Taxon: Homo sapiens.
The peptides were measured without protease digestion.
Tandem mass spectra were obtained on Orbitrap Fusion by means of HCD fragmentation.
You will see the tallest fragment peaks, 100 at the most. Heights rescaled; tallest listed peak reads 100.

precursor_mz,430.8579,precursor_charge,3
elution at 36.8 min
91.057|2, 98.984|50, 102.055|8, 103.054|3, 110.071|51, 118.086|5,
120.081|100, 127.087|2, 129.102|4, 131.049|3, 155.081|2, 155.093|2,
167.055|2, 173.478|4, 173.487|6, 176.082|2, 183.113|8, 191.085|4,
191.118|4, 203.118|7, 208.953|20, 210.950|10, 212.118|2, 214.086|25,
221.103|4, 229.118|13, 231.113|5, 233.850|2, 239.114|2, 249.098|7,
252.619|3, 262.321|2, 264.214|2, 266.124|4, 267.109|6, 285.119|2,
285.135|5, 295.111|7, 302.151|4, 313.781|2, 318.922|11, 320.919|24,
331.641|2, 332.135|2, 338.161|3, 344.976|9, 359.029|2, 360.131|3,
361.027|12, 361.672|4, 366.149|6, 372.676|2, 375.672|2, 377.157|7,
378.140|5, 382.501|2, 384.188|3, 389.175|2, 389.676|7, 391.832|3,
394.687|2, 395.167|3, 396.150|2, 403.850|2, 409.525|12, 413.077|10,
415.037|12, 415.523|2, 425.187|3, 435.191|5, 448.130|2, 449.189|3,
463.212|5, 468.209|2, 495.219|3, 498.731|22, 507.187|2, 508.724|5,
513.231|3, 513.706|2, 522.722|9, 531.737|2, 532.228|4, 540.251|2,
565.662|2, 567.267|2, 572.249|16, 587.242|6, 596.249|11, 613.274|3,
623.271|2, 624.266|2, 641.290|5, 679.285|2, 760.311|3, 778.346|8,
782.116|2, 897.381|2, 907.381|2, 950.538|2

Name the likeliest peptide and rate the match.
* FM[Oxidation]AFHQEHEV | 0.99

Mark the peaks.
118.086: y1 | 384.188: y3 | 513.231: y4 | 641.290: y5 | 463.212: y7²⁺ | 498.731: y8²⁺ | 572.249: y9²⁺ | 295.111: b2 | 366.149: b3 | 907.381: b7 | 522.722: b8²⁺ | 587.242: b9²⁺ | 229.118: y2-H2O | 495.219: y4-H2O | 624.266: y5-NH3 | 540.251: y9-CH4SO²⁺ | 231.113: b2-CH4SO | 302.151: b3-CH4SO | 409.525: precursor-CH4SO³⁺ | 425.187: precursor-NH3³⁺ | 239.114: internal EH-CO | 249.098: internal EH-H2O | 266.124: internal HQ | 267.109: internal EH | 285.135: internal FH | 377.157: internal HQE-H2O | 378.140: internal EHE-H2O | 395.167: internal HQE | 396.150: internal EHE | 532.228: internal HQEH | 102.055: immonium E | 110.071: immonium H | 120.081: immonium F

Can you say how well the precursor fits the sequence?
Expected m/z 430.8572; deviation +1.5 ppm.